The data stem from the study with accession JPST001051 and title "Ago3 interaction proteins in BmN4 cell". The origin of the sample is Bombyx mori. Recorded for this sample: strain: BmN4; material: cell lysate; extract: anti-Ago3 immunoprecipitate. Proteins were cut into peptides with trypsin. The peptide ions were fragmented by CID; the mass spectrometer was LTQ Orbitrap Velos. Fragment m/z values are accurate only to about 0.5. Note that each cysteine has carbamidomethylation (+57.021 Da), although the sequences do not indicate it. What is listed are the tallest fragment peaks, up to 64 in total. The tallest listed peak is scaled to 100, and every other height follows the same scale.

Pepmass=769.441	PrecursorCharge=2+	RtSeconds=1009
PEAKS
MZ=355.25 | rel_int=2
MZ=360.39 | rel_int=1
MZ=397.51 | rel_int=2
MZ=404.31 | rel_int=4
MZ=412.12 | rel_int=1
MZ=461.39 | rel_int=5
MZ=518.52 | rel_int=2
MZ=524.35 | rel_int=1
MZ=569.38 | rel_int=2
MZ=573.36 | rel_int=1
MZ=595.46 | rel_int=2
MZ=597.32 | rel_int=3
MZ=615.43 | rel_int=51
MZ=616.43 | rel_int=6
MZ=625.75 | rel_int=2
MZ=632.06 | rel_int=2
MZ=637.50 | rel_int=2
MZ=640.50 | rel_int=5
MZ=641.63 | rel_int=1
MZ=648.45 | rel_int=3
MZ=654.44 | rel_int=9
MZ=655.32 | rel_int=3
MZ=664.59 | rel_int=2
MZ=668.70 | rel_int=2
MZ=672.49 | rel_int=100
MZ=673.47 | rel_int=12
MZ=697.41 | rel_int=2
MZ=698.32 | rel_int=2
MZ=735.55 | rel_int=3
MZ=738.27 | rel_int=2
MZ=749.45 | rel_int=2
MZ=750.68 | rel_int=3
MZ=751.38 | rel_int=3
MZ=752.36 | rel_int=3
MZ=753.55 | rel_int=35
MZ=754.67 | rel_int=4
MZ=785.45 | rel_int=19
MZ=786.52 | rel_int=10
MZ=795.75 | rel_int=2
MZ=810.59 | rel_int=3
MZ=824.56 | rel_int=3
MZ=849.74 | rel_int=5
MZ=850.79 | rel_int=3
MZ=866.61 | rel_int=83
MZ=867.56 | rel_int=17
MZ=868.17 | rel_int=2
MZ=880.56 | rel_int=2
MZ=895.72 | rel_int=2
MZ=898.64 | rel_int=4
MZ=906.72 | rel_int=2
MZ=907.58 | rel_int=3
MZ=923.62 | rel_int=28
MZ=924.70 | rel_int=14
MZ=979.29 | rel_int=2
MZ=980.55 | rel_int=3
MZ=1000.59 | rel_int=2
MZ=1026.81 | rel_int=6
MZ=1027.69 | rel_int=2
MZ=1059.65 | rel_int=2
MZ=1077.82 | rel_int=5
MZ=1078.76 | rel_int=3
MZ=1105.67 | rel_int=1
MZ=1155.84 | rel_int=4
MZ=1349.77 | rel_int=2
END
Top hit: AVVLEQILGPGGGTAR
P(correct): 99%
Modified residues: none
Bonds covered: 8 of 15
Measured neutral mass: 1536.867 Da
Order taken from the database: A1-L4, P10-G11, G13-R16
Assignments: {"y4": 404.31, "y5": 461.39, "y7": 615.43, "y8": 672.49, "y9": 785.45, "y10": 898.64, "y11": 1026.81, "y12": 1155.84, "b6": 640.50, "b7": 753.55, "b8": 866.61, "b9": 923.62, "b11": 1077.82, "y8-H2O": 654.44, "b7-H2O": 735.55, "b8-NH3": 849.74, "b11-H2O": 1059.65, "a9": 895.72, "y7 iso1": 616.43, "b6 iso1": 641.63, "y8-H2O iso1": 655.32, "y8 iso1": 673.47, "b7 iso1": 754.67, "y9 iso1": 786.52, "b8-NH3 iso1": 850.79, "b8 iso1": 867.56, "b9 iso1": 924.70, "y11 iso1": 1027.69, "b11 iso1": 1078.76}